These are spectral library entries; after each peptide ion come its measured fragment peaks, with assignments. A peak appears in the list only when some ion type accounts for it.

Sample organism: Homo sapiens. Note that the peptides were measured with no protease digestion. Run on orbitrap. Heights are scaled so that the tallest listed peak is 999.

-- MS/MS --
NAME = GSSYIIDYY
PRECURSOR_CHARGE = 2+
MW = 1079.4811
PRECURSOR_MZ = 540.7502
136.076,999 Imm-Y
182.082,384 y1
86.097,296 Imm-L/I
345.145,129 y2
377.146,82 b4-H2O
508.240,62 b5
346.178,61 internal SYI-H2O
214.083,59 b3-H2O
367.162,59 a4
480.246,55 a5
342.205,51 internal IID
364.189,51 internal SYI
395.157,49 b4
490.233,48 b5-H2O
145.061,32 b2
117.066,28 a2
621.327,28 b6
Posterior probability: 99%

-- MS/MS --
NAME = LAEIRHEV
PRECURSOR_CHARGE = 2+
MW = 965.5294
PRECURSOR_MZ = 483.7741
86.097,999 Imm-L/I
157.134,428 a2
653.375,306 y5
427.230,305 y7²⁺
72.082,294 Imm-V
782.418,252 y6
185.129,248 b2
110.072,226 Imm-H
853.459,145 y7
229.119,135 y2-H2O
384.189,131 y3
540.286,118 y4
425.234,115 b7²⁺
84.045,96 Imm-E-H2O
102.056,93 Imm-E
391.713,91 y6²⁺
583.354,75 b5
835.443,68 y7-H2O
720.421,68 b6
267.109,61 internal HE
382.707,55 y6-H2O²⁺
474.771,50 precursor-H2O²⁺
314.171,49 b3
270.194,48 internal IR
764.401,45 y6-H2O
118.087,42 y1
201.089,37 internal AE
327.190,34 y5²⁺
Posterior probability: 99%

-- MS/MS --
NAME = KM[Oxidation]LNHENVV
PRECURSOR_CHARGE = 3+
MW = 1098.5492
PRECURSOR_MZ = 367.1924
883.403,999 b7
769.353,591 b6
118.087,470 y1
640.325,443 b5
84.081,421 Imm-K-NH3
866.384,382 b7-NH3
741.374,216 a6
110.072,180 Imm-H
855.414,178 a7
86.097,162 Imm-L/I
102.056,119 Imm-E
376.675,90 b6-NH3²⁺
84.044,63 Imm-E-H2O
212.140,54 b2-CH4SO
312.155,54 b5-NH3²⁺
623.301,50 b5-NH3
381.155,47 internal NHE
486.238,45 y8²⁺
244.094,42 internal EN
87.056,42 Imm-N
226.084,41 internal EN-H2O
819.413,34 b7-CH4SO
495.195,31 internal NHEN
Posterior probability: 98%

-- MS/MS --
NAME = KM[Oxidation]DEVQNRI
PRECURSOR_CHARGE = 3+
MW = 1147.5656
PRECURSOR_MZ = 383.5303
530.306,999 y4
84.082,721 Imm-K-NH3
513.280,719 y4-NH3
402.247,682 y3
520.208,504 b4
86.097,342 Imm-L/I
101.072,216 Imm-Q
456.209,199 b4-CH4SO
512.299,182 y4-H2O
391.164,171 b3
399.212,140 internal QNR
492.212,130 a4
392.114,127 internal M[Oxidation]DE
102.056,110 Imm-E
502.198,103 b4-H2O
212.140,99 b2-CH4SO
619.281,82 b5
327.168,80 b3-CH4SO
288.205,78 y2
373.158,74 b3-H2O
276.139,59 b2
385.220,56 y3-NH3
555.280,52 b5-CH4SO
591.281,45 a5
Posterior probability: 99%